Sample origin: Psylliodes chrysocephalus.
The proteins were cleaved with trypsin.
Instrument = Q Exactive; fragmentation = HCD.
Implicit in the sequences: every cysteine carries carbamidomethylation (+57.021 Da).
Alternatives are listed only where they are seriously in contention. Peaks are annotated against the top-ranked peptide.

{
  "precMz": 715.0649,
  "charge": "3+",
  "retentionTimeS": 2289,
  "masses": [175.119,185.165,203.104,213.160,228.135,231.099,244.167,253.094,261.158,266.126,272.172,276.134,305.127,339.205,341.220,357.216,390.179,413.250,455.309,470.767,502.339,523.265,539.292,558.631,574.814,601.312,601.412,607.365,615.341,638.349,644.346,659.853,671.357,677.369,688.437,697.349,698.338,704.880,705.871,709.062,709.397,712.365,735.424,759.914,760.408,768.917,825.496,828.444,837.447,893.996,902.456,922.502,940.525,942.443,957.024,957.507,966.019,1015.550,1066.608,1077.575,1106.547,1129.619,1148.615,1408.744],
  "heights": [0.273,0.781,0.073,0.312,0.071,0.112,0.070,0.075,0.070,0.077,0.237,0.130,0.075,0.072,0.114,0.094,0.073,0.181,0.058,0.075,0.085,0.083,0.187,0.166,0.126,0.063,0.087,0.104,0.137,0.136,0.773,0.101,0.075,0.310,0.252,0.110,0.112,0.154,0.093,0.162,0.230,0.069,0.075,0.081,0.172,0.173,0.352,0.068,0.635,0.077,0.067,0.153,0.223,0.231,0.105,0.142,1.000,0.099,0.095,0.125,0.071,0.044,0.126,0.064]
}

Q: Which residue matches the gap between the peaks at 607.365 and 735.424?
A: The gap is 128.059, which matches glutamine (Q), residue mass 128.059.

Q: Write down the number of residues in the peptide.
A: It contains 19 residues.

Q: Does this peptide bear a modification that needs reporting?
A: No reportable modification.

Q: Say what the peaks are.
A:
y17(2+)	966.019
a2	185.165
y17(3+)	644.346
y14(2+)	837.447
y7	825.496
b2	213.160
y18(3+)	677.369
y1	175.119
y6	688.437
parent-17(3+)	709.397
y8	940.525
y9(2+)	539.292
y7(2+)	413.250
y13(2+)	768.917
y13-17(2+)	760.408
parent-18(3+)	709.062
y12(2+)	704.880
y16(2+)	922.502
y17-17(2+)	957.507
y16(3+)	615.341
int. QF	276.134
y10(2+)	574.814
y10	1148.615
y9	1077.575
y17-18(2+)	957.024
b6	607.365
b12(2+)	659.853
y18(2+)	1015.550
b10	1066.608
b4	357.216
y5	601.412
y4	502.339
y13-18(2+)	759.914
y15(2+)	893.996
int. HQ	266.126
b7	735.424
y8(2+)	470.767
int. HD	253.094
b4-18	339.205
int. FI	261.158
y14-18(2+)	828.444
y12	1408.744

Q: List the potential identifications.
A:
1) LVSGIHQFIAHDHSVTLLR 0.99